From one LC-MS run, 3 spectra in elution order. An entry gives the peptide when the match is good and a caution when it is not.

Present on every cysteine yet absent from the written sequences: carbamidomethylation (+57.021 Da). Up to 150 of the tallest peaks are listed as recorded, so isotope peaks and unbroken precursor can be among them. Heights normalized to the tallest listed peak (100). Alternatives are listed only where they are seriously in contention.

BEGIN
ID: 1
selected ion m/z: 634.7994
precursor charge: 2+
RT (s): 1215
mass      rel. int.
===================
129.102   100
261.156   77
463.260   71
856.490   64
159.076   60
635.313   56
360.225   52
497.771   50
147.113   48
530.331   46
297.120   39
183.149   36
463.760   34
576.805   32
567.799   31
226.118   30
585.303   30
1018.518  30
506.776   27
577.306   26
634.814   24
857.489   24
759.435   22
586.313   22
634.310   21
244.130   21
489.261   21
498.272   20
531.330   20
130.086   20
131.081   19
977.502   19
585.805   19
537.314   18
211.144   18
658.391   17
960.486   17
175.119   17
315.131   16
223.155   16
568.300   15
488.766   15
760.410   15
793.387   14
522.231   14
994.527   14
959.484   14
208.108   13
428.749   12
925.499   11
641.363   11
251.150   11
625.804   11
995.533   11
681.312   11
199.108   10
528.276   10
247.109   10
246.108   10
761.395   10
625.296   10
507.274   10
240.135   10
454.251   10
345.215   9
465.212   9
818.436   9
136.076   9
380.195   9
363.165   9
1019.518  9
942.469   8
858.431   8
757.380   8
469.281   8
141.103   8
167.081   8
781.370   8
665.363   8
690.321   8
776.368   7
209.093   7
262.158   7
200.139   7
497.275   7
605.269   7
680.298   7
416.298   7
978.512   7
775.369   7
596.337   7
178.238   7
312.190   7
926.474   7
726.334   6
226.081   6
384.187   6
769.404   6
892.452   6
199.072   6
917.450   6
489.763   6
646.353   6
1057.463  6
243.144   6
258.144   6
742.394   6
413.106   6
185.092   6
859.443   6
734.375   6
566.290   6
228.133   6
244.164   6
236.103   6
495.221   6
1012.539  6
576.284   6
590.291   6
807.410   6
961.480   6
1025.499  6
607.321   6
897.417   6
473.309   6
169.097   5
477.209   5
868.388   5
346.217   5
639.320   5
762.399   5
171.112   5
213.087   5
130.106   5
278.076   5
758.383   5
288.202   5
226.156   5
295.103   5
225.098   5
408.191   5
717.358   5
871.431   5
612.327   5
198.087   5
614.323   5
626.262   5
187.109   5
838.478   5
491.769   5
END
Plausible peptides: {"TGSS[+79.9663]PTQGIVNK": 0.98}
Bonds covered: 10 of 11
Protein's organism: Mus musculus
Identified fragments: y1-H2O+ at 129.102, y2+ at 261.156, y9-H3PO4++ at 463.260, y8+ at 856.490, b2+ at 159.076, y3+ at 360.225, y1+ at 147.113, y5+ at 530.331, y9-H3PO4++ isotope at 463.760, y10-H3PO4++ at 506.776, y8+ isotope at 857.489, y7+ at 759.435, y2-NH3+ at 244.130, y5+ isotope at 531.330, y1-NH3+ at 130.086, a2+ at 131.081, y6+ at 658.391, b4-H3PO4+ at 315.131, y8++ at 428.749, y6-NH3+ at 641.363, b3+ at 246.108, y10-H3PO4++ isotope at 507.274, y2+ isotope at 262.158, int(PTQGI) at 497.275, int(PTQGIV) at 596.337, int(PTQG) at 384.187, y2-H2O+ at 243.144, b4+ at 413.106, y10-H3PO4+ at 1012.539, y4+ at 473.309, y1-H2O+ isotope at 130.106, y8-H2O+ at 838.478

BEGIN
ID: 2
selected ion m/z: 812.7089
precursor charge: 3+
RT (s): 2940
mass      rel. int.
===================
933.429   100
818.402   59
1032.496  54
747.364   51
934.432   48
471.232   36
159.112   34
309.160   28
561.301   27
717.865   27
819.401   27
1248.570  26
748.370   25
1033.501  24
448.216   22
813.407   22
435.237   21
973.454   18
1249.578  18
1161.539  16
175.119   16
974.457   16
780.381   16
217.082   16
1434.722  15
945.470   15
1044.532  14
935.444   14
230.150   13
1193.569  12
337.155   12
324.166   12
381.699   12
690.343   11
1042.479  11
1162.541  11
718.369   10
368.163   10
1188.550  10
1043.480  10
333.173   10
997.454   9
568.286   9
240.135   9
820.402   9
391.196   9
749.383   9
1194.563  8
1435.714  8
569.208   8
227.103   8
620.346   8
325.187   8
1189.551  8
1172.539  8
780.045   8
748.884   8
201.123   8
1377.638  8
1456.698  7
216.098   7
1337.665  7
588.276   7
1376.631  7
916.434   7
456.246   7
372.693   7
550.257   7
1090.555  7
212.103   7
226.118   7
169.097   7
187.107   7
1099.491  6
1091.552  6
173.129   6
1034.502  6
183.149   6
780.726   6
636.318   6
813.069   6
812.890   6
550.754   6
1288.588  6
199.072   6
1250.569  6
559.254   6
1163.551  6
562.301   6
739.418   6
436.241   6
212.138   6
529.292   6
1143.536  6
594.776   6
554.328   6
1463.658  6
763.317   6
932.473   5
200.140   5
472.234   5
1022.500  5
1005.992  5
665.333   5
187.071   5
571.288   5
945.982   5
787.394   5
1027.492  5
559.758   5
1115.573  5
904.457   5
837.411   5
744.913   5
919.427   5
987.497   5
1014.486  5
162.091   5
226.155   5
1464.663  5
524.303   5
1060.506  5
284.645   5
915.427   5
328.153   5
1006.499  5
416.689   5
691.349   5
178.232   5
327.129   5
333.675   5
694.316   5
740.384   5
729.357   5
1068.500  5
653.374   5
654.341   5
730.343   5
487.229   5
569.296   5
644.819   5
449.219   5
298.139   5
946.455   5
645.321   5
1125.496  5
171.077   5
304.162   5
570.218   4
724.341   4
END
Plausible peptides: {"SARSS[+79.9663]PPPLSGASEVDAGELGSER": 0.75, "SARS[+79.9663]SPPPLSGASEVDAGELGSER": 0.20}
Protein's organism: Mus musculus
Identified fragments for the first candidate: y9+ at 933.429, y8+ at 818.402, y10+ at 1032.496, y7+ at 747.364, y9+ isotope at 934.432, b5-H3PO4+ at 471.232, y5+ at 561.301, y8+ isotope at 819.401, y12+ at 1248.570, y7+ isotope at 748.370, y10+ isotope at 1033.501, y4+ at 448.216, b9+ at 973.454, y12+ isotope at 1249.578, y11+ at 1161.539, y1+ at 175.119, b9+ isotope at 974.457, parent-H3PO4+++ isotope at 780.381, int(SE) at 217.082, y9+ 2nd isotope at 935.444, b8-H3PO4++ at 381.699, y6+ at 690.343, b10-H2O+ at 1042.479, y11+ isotope at 1162.541, b12+ at 1188.550, b10-H2O+ isotope at 1043.480, b7-H3PO4++ at 333.173, b6-H3PO4+ at 568.286, y8+ 2nd isotope at 820.402, y3+ at 391.196, b5+ at 569.208, b12+ isotope at 1189.551, parent-H3PO4+++ at 780.045, int(LS) at 201.123, y14+ isotope at 1377.638, y4-NH3++ at 216.098, y14+ at 1376.631, b11-H2O++ at 550.257, b12-H3PO4+ at 1090.555, b11-H2O+ at 1099.491, b12-H3PO4+ isotope at 1091.552, int(LS-CO) at 173.129, y10+ 2nd isotope at 1034.502, b11-H2O++ isotope at 550.754, int(SE-H2O) at 199.072, b11++ at 559.254, y11+ 2nd isotope at 1163.551, y5+ isotope at 562.301, y11-H2O+ at 1143.536, b12++ at 594.776, y15+ at 1463.658, b7+ at 763.317, b5-H3PO4+ isotope at 472.234, b7-H3PO4+ at 665.333, int(DA) at 187.071, b11++ isotope at 559.758, y17++ at 837.411, y10-H2O+ at 1014.486, y15+ isotope at 1464.663, b6-H3PO4++ at 284.645, y9-H2O+ at 915.427, y6+ isotope at 691.349, b7-H3PO4++ isotope at 333.675, y7-H2O+ at 729.357, y7-NH3+ at 730.343, b9++ at 487.229, y4+ isotope at 449.219, y2+ at 304.162

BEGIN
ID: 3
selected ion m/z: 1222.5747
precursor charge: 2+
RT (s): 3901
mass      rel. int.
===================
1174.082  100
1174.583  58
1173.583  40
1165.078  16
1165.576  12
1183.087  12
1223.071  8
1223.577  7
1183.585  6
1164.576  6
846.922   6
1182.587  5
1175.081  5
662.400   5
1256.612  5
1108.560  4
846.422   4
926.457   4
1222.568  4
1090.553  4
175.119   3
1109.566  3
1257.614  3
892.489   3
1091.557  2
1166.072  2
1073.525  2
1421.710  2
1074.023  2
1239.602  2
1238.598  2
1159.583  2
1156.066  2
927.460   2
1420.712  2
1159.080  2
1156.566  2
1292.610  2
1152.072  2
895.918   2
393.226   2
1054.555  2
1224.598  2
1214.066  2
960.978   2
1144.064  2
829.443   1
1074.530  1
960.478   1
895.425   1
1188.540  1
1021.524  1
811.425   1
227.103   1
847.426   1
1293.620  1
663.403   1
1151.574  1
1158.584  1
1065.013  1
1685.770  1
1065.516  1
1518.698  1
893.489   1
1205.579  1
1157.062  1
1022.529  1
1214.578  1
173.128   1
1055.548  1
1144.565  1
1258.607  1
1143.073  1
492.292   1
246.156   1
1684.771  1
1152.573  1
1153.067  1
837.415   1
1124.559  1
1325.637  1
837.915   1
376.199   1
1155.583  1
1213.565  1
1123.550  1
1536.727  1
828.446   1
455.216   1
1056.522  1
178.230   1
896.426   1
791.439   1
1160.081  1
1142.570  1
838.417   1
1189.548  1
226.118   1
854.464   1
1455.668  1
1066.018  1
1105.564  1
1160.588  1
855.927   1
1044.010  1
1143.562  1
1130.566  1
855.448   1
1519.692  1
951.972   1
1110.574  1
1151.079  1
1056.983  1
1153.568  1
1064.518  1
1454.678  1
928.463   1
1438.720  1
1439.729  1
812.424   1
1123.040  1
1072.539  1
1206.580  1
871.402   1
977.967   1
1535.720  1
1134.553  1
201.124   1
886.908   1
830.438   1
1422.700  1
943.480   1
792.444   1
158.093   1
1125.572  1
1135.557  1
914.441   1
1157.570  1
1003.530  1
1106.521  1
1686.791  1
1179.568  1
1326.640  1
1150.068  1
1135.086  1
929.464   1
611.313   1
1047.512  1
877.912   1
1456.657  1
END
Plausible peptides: {"SLPELDRDKSDS[+79.9663]ETEGLVFAR": 0.90, "SLPELDRDKS[+79.9663]DSETEGLVFAR": 0.05}
Bonds covered: 13 of 20
Protein's organism: Mus musculus
Identified fragments for the first candidate: parent-H3PO4++ isotope at 1174.082, parent-H3PO4++ 2nd isotope at 1174.583, parent-H3PO4++ at 1173.583, parent++ isotope at 1223.071, parent++ 2nd isotope at 1223.577, y15-H3PO4++ isotope at 846.922, parent-H3PO4++ 3rd isotope at 1175.081, y6+ at 662.400, b11+ at 1256.612, y15-H3PO4++ at 846.422, b8+ at 926.457, parent++ at 1222.568, y10-H3PO4+ at 1090.553, y1+ at 175.119, b11+ isotope at 1257.614, y8+ at 892.489, y10-H3PO4+ isotope at 1091.557, y19-H3PO4++ at 1073.525, y13-H3PO4+ isotope at 1421.710, y19-H3PO4++ isotope at 1074.023, b11-H2O+ isotope at 1239.602, b11-H2O+ at 1238.598, b8+ isotope at 927.460, y13-H3PO4+ at 1420.712, y12-H3PO4+ at 1292.610, y3+ at 393.226, b9+ at 1054.555, parent-NH3++ at 1214.066, y17-H3PO4++ isotope at 960.978, y19-H3PO4++ 2nd isotope at 1074.530, y17-H3PO4++ at 960.478, y10+ at 1188.540, y9+ at 1021.524, b7+ at 811.425, y15-H3PO4++ 2nd isotope at 847.426, y12-H3PO4+ isotope at 1293.620, y6+ isotope at 663.403, b15-H3PO4+ isotope at 1685.770, y13+ at 1518.698, y8+ isotope at 893.489, y11-H3PO4+ at 1205.579, y9+ isotope at 1022.529, parent-NH3++ isotope at 1214.578, a2+ at 173.128, b11+ 2nd isotope at 1258.607, y4+ at 492.292, y2+ at 246.156, b15-H3PO4+ at 1684.771, b10-NH3+ at 1124.559, b12-H3PO4+ at 1325.637, y3-NH3+ at 376.199, parent-H2O++ at 1213.565, y14-H3PO4+ isotope at 1536.727, int(PELD) at 455.216, y7+ at 791.439, y10+ isotope at 1189.548, y13+ isotope at 1519.692, b13-H3PO4+ at 1454.678, b8+ 2nd isotope at 928.463, b7+ isotope at 812.424, y11-H3PO4+ isotope at 1206.580, b16-H3PO4++ at 871.402, y14-H3PO4+ at 1535.720, b2+ at 201.124, y15-NH3++ at 886.908, y7+ isotope at 792.444, y1-NH3+ at 158.093, b10-NH3+ isotope at 1125.572, y9-H2O+ at 1003.530, b12-H3PO4+ isotope at 1326.640, b8+ 3rd isotope at 929.464, int(PELDR) at 611.313

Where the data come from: Derived from Mus musculus. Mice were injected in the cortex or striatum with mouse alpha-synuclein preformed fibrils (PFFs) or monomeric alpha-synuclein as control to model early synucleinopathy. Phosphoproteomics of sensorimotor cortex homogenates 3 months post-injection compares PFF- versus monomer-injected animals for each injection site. The sample: strain: C57; material: sensorimotor cortex homogenate; treatment: monomeric alpha-synuclein (control); time: 3 months post-injection; extract: phosphopeptide enrichment (PolyMAC). Digested with trypsin. Tandem mass spectra were obtained on Orbitrap Fusion Lumos by means of HCD fragmentation.